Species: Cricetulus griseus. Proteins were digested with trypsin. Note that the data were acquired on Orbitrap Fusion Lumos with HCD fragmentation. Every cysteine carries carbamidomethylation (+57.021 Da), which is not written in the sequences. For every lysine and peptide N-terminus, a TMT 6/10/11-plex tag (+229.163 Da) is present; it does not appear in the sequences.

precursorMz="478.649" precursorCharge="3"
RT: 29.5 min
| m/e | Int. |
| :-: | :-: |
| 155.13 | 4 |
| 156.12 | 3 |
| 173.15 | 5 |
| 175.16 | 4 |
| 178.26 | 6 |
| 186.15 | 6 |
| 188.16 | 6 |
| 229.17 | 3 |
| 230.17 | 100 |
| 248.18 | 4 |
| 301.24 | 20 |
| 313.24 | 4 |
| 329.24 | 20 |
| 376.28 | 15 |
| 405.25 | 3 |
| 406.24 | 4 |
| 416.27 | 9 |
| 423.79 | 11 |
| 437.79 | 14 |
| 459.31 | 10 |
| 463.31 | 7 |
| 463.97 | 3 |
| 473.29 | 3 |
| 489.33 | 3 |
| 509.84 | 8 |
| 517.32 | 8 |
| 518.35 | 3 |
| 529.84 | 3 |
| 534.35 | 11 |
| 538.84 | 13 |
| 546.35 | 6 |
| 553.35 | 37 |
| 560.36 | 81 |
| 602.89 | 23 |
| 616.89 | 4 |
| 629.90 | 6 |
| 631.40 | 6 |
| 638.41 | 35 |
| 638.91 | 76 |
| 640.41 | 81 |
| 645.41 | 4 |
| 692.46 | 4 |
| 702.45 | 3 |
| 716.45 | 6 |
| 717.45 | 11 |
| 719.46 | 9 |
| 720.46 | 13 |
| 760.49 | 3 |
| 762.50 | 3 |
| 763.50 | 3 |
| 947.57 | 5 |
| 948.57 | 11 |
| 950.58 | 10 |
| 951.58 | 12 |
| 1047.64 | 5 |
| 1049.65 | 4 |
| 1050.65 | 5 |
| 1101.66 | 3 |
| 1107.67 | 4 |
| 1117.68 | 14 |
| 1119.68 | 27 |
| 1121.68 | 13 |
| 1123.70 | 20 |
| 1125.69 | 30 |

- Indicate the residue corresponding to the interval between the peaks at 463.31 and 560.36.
  They sit 97.05 apart, and that matches proline (P) (residue mass 97.05).

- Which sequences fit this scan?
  {"VSTKPSK": "high"}

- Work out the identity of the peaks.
  230.17 = cleaved tag; 301.24 = a1; 329.24 = b1; 376.28 = y1; 416.27 = b2; 437.79 = b4 2+; 459.31 = y4 2+; 463.31 = y2; 489.33 = a3; 509.84 = y5 2+; 517.32 = b3; 529.84 = b6 2+; 546.35 = int STK; 553.35 = y6 2+; 560.36 = y3

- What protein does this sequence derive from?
  Trifunctional enzyme subunit alpha, mitochondrial (Hadha, G3GXQ3), residues 256 to 262.

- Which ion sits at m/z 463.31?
  m/z 463.31 is assigned as y2, that is, the last 2 residues (SK), charge 1+.

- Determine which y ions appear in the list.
  y1, y2, y3, y4, y5 and y6.